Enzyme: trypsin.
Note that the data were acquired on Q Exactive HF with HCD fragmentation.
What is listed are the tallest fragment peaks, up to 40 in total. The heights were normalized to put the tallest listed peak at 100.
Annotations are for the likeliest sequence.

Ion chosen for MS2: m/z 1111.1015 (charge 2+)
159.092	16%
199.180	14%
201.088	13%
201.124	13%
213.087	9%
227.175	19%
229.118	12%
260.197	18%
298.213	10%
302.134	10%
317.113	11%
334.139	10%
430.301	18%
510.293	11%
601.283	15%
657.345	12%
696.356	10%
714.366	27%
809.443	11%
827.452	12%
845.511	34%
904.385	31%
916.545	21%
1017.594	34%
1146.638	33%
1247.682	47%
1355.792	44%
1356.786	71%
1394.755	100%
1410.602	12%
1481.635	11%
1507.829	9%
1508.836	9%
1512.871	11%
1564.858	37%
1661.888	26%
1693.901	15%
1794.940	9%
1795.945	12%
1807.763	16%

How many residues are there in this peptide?
Residue count: 22.

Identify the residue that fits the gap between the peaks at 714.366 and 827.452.
The spacing comes out at 113.086. That corresponds to leucine or isoleucine (L/I), residue mass 113.084.

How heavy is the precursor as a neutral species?
(m/z − 1.00728) × 2 = 2220.188 Da.

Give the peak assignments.
y2 +LK: 260.20
y4 +AV: 430.30
y9: 845.51
y10 +A: 916.55
y11 +T: 1017.59
y12 +E: 1146.64
y13 +T: 1247.68
y14 +F: 1394.76
y15 +I: 1507.83
y16 +G: 1564.86
y17 +E: 1693.90
y18 +T: 1794.94
b2 +LL: 227.18
b3 +A: 298.21
b6 +ETE: 657.35
b7 +G: 714.37
b8 +I: 827.45
b5-H2O: 510.29
b7-H2O: 696.36
b8-H2O: 809.44
a2: 199.18
int. AE: 201.09
int. TV: 201.12
int. AET: 302.13
y15 isotope: 1508.84
y18 isotope: 1795.95

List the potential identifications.
LLAETEGIFTETAGGTTVAVLK [0.99]